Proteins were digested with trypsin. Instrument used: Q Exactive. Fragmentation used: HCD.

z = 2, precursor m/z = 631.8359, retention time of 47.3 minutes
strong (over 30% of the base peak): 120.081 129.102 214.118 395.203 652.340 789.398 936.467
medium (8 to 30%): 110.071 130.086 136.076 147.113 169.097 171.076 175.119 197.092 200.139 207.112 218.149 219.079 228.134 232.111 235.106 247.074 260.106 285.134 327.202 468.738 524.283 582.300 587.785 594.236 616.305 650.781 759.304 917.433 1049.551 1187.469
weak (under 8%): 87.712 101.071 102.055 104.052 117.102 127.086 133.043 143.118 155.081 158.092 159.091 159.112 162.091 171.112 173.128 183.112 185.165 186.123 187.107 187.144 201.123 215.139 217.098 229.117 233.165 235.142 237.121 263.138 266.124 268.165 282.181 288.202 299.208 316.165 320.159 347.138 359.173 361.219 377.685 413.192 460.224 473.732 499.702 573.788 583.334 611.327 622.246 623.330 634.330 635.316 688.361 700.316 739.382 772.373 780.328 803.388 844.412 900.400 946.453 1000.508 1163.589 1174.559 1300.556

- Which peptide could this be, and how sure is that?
  VNIFHQYSVR
Conf.: almost certain
Alternatives: none in contention

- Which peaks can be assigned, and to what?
  101.07: immonium Q
110.07: immonium H
120.08: immonium F
136.08: immonium Y
158.09: y1-NH3
159.11: int(SV-CO)
169.10: int(SV-H2O)
175.12: y1
186.12: a2
187.11: int(SV)
197.09: b2-NH3
200.14: int(NI-CO)
214.12: b2
228.13: int(NI)
266.12: int(HQ)
285.13: int(FH)
299.21: a3
327.20: b3
361.22: y3
395.20: y6 2+
413.19: int(FHQ)
460.22: y7-NH3 2+
468.74: y7 2+
524.28: y4
573.79: y9-NH3 2+
582.30: y9 2+
583.33: a5
611.33: b5
634.33: y5-H2O
635.32: y5-NH3
652.34: y5
739.38: b6
772.37: y6-NH3
789.40: y6
936.47: y7
1049.55: y8
1163.59: y9

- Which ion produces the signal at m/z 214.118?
  The peak at m/z 214.118 is assigned to b2, which represents the first 2 residues (VN), charge 1+.

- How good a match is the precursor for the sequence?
  The calculated value is m/z 631.8357, and the resulting error is +0.4 ppm.

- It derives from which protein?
  Protein S100-A12 (S100A12, P80511), residues 12 to 21.